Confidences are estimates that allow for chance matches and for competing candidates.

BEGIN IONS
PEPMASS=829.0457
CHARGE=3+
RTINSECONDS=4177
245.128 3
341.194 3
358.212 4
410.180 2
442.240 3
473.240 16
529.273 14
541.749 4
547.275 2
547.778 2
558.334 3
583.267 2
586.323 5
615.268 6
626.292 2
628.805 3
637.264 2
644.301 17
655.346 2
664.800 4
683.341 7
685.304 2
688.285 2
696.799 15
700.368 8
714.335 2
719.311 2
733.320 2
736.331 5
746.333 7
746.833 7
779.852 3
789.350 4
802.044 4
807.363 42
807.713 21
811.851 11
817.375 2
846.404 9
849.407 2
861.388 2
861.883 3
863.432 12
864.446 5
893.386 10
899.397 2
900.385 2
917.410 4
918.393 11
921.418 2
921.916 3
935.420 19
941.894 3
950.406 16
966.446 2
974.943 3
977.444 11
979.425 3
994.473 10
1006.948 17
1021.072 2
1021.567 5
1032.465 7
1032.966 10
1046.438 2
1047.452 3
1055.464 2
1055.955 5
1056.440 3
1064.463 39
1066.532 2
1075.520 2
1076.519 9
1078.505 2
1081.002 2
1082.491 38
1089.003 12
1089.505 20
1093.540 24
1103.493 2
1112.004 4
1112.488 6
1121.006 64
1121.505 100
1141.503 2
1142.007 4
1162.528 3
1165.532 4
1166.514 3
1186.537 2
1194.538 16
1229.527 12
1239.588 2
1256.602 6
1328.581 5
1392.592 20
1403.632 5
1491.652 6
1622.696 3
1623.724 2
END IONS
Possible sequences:
1. PFIDLNYMVYM(+15.99)FQYDSTHGK, very strong, 99%
Modified residues: oxidation on M11
Formula: C115H161N25O33S2
Error: +0.9 ppm
Bond coverage: 18 of 19
Source protein: Glyceraldehyde-3-phosphate dehydrogenase (GAPDH, P04406)
Protein positions: 36-55
Protein's organism: Homo sapiens
Measured neutral mass: 2484.115 Da
Stretches of unproven order: G19-K20
Assignments: 341.19 -> y_3, 442.24 -> y_4, 529.27 -> y_5, 644.30 -> y_6, 807.36 -> y_7, 935.42 -> y_8, 1082.49 -> y_9, 541.75 -> y_9²⁺, 1229.53 -> y_10, 615.27 -> y_10²⁺, 1392.59 -> y_11, 696.80 -> y_11²⁺, 1491.65 -> y_12, 746.33 -> y_12²⁺, 1622.70 -> y_13, 811.85 -> y_13²⁺, 893.39 -> y_14²⁺, 950.41 -> y_15²⁺, 1006.95 -> y_16²⁺, 1064.46 -> y_17²⁺, 1121.01 -> y_18²⁺, 1194.54 -> y_19²⁺, 245.13 -> b_2, 358.21 -> b_3, 473.24 -> b_4, 586.32 -> b_5, 700.37 -> b_6, 863.43 -> b_7, 994.47 -> b_8, 1093.54 -> b_9, 1256.60 -> b_10, 1403.63 -> b_11, 1141.50 -> b_18²⁺, 626.29 -> y_6-H2O, 789.35 -> y_7-H2O, 917.41 -> y_8-H2O, 918.39 -> y_8-NH3, 1165.53 -> y_10-CH4SO, 583.27 -> y_10-CH4SO²⁺, 664.80 -> y_11-CH4SO²⁺, 688.29 -> y_11-NH3²⁺, 714.34 -> y_12-CH4SO²⁺, 779.85 -> y_13-CH4SO²⁺, 861.39 -> y_14-CH4SO²⁺, 941.89 -> y_15-NH3²⁺, 974.94 -> y_16-CH4SO²⁺, 1032.47 -> y_17-CH4SO²⁺, 1055.46 -> y_17-H2O²⁺, 1055.96 -> y_17-NH3²⁺, 1089.00 -> y_18-CH4SO²⁺, 1112.00 -> y_18-H2O²⁺, 1112.49 -> y_18-NH3²⁺, 683.34 -> b_6-NH3, 846.40 -> b_7-NH3, 977.44 -> b_8-NH3, 1075.52 -> b_9-H2O, 1076.52 -> b_9-NH3, 807.71 -> prec-CH4SO³⁺, 746.83 -> y_12²⁺ M+1, 861.88 -> y_14-CH4SO²⁺ M+1, 1032.97 -> y_17-CH4SO²⁺ M+1, 1089.51 -> y_18-CH4SO²⁺ M+1, 1121.51 -> y_18²⁺ M+1, 1142.01 -> b_18²⁺ M+1

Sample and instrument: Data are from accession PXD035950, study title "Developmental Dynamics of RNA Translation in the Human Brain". The sample originates from Homo sapiens. Sample details: material: cerebral cortex; time: adult. Protease for the digest: trypsin. Spectra were recorded on LTQ Orbitrap Velos using CID fragmentation.